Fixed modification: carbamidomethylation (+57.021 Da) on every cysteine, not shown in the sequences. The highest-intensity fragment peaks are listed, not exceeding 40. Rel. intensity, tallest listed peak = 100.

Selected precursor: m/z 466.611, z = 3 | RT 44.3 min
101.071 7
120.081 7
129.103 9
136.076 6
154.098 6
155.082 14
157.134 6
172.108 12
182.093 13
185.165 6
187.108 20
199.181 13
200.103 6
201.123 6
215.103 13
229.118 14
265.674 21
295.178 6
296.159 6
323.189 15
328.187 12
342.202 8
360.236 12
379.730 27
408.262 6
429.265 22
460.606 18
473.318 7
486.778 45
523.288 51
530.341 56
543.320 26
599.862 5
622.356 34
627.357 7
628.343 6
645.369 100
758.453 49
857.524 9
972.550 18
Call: none found
Precursor neutral mass: 1396.811 Da

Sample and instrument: Species of origin: Burkholderia sp. H5.7(2011). Sample conditions: strain: SRS-46; genome: SAMN08567954; material: cells; treatment: untreated (no uranium); dose: 0 µM uranium; time: 1 day; medium: 4 M medium with 0.04% yeast extract. Digested with trypsin. Spectrometer: Q Exactive.